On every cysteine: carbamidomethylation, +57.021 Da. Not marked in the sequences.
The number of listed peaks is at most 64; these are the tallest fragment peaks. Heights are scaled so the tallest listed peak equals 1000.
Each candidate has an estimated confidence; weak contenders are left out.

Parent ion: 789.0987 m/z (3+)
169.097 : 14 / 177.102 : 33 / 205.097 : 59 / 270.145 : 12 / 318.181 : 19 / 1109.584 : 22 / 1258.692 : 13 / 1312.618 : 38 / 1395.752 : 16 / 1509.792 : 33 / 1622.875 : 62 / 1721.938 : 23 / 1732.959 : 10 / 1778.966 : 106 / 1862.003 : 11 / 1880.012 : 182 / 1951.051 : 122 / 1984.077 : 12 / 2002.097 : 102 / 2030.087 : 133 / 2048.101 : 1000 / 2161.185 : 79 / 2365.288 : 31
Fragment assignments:
ion	m/z
y11	1258.692
y12	1395.752
y13	1509.792
y15	1721.938
y16	1778.966
y17	1880.012
y18	1951.051
y19	2048.101
y20	2161.185
b2	205.097
b3	318.181
b15	1622.875
y17-H2O	1862.003
y19-H2O	2030.087
a2	177.102
prec	2365.288
int(PA)	169.097
int(PAT)	270.145
Ranking:
1) GFLPATGVLNHYRPVAVS[+27.9949]PSVR (prob. 20%)
2) GFLPATGVLNHYRPVAVSPS[+27.9949]VR (prob. 15%)

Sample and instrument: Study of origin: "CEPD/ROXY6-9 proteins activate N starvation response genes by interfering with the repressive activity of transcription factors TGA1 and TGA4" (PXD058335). Species sampled: Arabidopsis thaliana. Sample details: strain: Col-0; material: root; treatment: biotin 150 µM, 1 h; extract: streptavidin pull-down of biotinylated proteins. Proteolysis: trypsin. The spectra were recorded on Q Exactive HF. The software merged each recognised isotope cluster into one peak at charge 1.